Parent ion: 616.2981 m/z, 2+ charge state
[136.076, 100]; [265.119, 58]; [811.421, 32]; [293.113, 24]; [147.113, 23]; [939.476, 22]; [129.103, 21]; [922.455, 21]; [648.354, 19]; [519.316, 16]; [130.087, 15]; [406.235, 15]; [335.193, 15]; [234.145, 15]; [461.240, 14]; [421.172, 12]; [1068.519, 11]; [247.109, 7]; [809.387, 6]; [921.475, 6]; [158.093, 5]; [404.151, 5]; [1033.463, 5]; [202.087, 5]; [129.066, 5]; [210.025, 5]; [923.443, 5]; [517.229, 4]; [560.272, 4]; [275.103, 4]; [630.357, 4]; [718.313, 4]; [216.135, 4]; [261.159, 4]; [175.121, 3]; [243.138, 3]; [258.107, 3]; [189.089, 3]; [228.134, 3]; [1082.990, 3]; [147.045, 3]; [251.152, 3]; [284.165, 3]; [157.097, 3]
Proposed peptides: {"YEQYELATSK": "99%"}
Formula: C55H82N12O20
Theoretical neutral mass: 1230.5768 Da
Intensity explained: 86%
Bond coverage: 9 of 9
Precursor neutral mass: 1230.582 Da
Peak identities: 136.076 is imm(Y), 265.119 is a_2, 811.421 is y_7, 293.113 is b_2, 147.113 is y_1, 939.476 is y_8, 129.103 is y_1-H2O, 922.455 is y_8-NH3, 648.354 is y_6, 519.316 is y_5, 130.087 is y_1-NH3, 406.235 is y_4, 335.193 is y_3, 234.145 is y_2, 461.240 is y_8-H2O^2+, 421.172 is b_3, 1068.519 is y_9, 921.475 is y_8-H2O, 404.151 is b_3-NH3, 275.103 is b_2-H2O, 630.357 is y_6-H2O, 216.135 is y_2-H2O, 258.107 is int EQ, 189.089 is int TS, 251.152 is y_5-H2O^2+

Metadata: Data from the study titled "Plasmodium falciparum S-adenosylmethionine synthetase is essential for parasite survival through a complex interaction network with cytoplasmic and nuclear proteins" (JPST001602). Recorded for this sample: organism: Plasmodium falciparum; strain: NF54; extract: streptavidin pull-down of biotinylated proteins; method: nanoLC-MS/MS Orbitrap Exploris 480 DDA positive mode. The sample was digested using trypsin. Fragmentation | HCD.